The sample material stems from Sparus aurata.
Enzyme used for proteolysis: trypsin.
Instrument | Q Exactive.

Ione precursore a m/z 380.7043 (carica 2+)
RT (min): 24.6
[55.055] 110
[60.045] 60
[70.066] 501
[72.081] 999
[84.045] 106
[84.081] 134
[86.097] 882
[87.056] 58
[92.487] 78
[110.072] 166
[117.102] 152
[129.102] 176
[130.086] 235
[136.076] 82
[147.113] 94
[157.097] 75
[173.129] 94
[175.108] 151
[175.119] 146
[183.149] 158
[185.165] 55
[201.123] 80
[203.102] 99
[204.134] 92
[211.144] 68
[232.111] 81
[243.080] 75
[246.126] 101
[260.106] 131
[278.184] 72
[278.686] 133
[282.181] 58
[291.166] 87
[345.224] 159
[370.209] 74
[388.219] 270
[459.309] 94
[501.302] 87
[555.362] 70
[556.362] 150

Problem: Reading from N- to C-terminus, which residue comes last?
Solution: K, lysine.

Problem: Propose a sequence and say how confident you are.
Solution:
1. VC(+57.02)LPSGK	secure

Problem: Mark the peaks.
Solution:
ion	m/z
y1 +K	147.113
y2 +G	204.134
y3 +S	291.166
y4 +P	388.219
y5 +L	501.302
b2 +VC(+57.02)	260.106
y1-H2O	129.102
y1-NH3	130.086
y4-H2O	370.209
a2	232.111
int(LP-CO)	183.149
int(LP)	211.144
immonium S	60.045
immonium P	70.066
immonium V	72.081
immonium K-NH3	84.081
immonium L/I	86.097

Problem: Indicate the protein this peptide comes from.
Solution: C3/C5 convertase (LOC115594248, A0A671VIF6), residues 142 to 148.

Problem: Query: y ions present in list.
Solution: y1, y2, y3, y4 and y5.

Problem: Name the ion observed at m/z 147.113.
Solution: The signal at m/z 147.113 corresponds to y1, namely the last residue (K), charge 1+.

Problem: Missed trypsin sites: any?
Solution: The peptide contains none.